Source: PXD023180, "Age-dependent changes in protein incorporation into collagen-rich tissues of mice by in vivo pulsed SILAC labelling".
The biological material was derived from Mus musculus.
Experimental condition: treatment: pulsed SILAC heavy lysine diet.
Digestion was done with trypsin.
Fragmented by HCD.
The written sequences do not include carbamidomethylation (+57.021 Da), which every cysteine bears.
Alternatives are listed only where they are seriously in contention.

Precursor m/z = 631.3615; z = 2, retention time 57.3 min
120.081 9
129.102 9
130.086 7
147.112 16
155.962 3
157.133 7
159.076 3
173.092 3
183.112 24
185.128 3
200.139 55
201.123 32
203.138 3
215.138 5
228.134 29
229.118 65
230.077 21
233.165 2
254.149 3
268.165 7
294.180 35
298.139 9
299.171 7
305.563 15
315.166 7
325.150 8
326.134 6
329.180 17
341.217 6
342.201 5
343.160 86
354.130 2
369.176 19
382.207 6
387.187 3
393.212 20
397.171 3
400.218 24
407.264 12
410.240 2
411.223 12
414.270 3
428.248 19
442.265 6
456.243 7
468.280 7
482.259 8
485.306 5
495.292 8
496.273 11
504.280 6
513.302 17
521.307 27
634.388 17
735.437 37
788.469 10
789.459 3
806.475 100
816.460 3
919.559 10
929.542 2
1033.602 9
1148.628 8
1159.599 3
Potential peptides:
#1 LDNIATLNIFK (confidence 0.99)
Molecular formula: C58H96N14O17 | Precursor mass error: +0.5 ppm | Share of listed intensity explained: 77% | Bond coverage: 10 of 10 | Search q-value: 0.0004 | Source protein: Titin (Ttn, A2ASS6) | Position in protein: 8996-9006 | Observed mass: 1260.708 Da | Stretches of unproven order: none
Interpreted peaks: 120.081 is immonium F | 129.102 is y1-H2O | 130.086 is y1-NH3 | 147.112 is y1 | 157.133 is IA-CO internal | 173.092 is AT internal | 185.128 is IA internal | 200.139 is NI-CO internal | 201.123 is a2 | 215.138 is TL internal | 228.134 is NI internal | 229.118 is b2 | 230.077 is DN internal | 294.180 is y2 | 299.171 is NIA internal | 315.166 is a3 | 325.150 is b3-H2O | 326.134 is b3-NH3 | 329.180 is TLN internal | 341.217 is LNI internal | 343.160 is b3 | 400.218 is NIAT internal | 407.264 is y3 | 428.248 is a4 | 442.265 is TLNI internal | 456.243 is b4 | 504.280 is y4-NH3 | 521.307 is y4 | 634.388 is y5 | 735.437 is y6 | 788.469 is y7-H2O | 806.475 is y7 | 919.559 is y8 | 1033.602 is y9 | 1148.628 is y10